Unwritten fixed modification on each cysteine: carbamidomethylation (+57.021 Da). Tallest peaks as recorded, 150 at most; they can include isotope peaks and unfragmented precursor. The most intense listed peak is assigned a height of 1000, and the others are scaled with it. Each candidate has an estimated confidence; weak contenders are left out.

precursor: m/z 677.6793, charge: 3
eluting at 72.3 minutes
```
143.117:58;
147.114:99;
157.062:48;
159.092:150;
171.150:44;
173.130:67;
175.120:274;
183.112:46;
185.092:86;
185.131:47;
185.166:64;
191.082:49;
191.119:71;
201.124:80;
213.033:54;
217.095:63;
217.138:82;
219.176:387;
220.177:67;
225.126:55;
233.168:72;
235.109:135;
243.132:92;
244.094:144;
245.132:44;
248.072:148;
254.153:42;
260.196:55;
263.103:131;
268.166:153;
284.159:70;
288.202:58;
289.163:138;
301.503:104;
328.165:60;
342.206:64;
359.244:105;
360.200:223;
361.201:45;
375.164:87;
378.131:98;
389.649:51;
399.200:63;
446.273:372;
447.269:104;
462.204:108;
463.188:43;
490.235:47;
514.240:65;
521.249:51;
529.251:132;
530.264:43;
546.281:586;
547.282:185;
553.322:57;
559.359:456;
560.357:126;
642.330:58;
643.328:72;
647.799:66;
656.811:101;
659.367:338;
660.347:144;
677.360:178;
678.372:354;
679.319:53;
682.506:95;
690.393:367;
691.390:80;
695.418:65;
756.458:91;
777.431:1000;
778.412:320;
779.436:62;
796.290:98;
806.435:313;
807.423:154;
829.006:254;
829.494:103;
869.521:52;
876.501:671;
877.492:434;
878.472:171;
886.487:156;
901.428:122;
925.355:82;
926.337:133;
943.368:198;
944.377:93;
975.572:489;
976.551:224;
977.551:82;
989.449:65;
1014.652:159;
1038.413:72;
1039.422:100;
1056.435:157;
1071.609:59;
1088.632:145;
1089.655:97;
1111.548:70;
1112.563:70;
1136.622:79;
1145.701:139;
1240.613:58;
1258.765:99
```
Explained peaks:
y1	175.120
b2	248.072
y2	288.202
y3	359.244
y4	446.273
y5	559.359
y5 isotope	560.357
y6	690.393
y7	777.431
b7	796.290
y8	876.501
b8-H2O	925.355
b8-NH3	926.337
b8	943.368
b8 isotope	944.377
y9	975.572
b9-NH3	1039.422
b9	1056.435
y10-NH3	1071.609
y10	1088.632
Likeliest peptide: SCSPYNSFIVVSMLSAIR, probability 0.99
Modified residues: only the fixed ones; Monoisotopic mass: 2029.9965 Da; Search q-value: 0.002; Neutral mass: 2030.016 Da; Order not shown by the fragments: S1-C2, S3-S7

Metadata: Organism: Homo sapiens. The peptides result from digestion with trypsin. Tandem mass spectra were obtained on Q Exactive HF by means of HCD fragmentation.